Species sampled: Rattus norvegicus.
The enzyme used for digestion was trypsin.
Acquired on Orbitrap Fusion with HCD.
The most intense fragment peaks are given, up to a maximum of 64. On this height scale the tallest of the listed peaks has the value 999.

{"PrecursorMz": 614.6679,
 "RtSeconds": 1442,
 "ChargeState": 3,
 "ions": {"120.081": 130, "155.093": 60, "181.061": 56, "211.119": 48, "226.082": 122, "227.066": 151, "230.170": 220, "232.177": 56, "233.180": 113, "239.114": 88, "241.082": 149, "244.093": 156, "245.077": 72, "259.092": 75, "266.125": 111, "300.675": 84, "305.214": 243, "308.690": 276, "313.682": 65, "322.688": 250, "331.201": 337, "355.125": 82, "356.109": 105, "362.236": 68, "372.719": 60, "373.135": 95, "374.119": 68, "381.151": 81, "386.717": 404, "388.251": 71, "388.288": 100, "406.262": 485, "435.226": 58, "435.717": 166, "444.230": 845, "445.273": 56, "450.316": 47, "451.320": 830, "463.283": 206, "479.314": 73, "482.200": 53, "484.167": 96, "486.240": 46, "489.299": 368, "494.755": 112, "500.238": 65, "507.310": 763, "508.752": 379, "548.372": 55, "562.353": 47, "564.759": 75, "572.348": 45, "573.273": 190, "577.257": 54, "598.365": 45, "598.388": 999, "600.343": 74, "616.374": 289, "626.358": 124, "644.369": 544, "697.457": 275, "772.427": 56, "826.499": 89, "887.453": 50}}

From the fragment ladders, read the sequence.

For precursor m/z 614.6679 and charge 3+: neutral mass 1840.982 Da.

y series | from C-terminus | start H2O + H+ (19.018):
y1 451.320: +432.302 = K(+304.21)
y2 598.388: +147.068 = F
y3 697.457: +99.069 = V
y4 826.499: +129.042 = E
MH+ minus the last y ion: 1015.49 = a gap, not read here

b series, N-terminal end first, starting from the mass of a proton (1.007):
b1 406.262: +405.255 = T with the terminal +304.21
b2 507.310: +101.048 = T
b3 644.369: +137.059 = H
b4 772.427: +128.058 = Q
b5 887.453: +115.026 = D

The complement of y 826.499 lies 129.04 from b 887.453: E

For the matched peptide, [+304.2071]-TTHQDEEVFK[+304.2071], the calculated mass is 1840.982 Da.

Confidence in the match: 0.99
Assignments: 451.320 -> y1, 598.388 -> y2, 697.457 -> y3, 826.499 -> y4, 406.262 -> b1, 507.310 -> b2, 644.369 -> b3, 322.688 -> b3^2, 772.427 -> b4, 386.717 -> b4^2, 887.453 -> b5, 444.230 -> b5^2, 508.752 -> b6^2, 573.273 -> b7^2, 489.299 -> b2-18, 626.358 -> b3-18, 313.682 -> b3-18^2, 435.226 -> b5-18^2, 435.717 -> b5-17^2, 500.238 -> b6-17^2, 564.759 -> b7-17^2, 479.314 -> a2, 616.374 -> a3, 211.119 -> int TH-28, 227.066 -> int DE-18, 239.114 -> int TH, 241.082 -> int EE-18, 244.093 -> int QD, 245.077 -> int DE, 259.092 -> int EE, 266.125 -> int HQ, 355.125 -> int QDE-18, 356.109 -> int DEE-18, 373.135 -> int QDE, 374.119 -> int DEE, 381.151 -> int HQD, 482.200 -> int THQD, 120.081 -> imm. F, 305.214 -> intact tag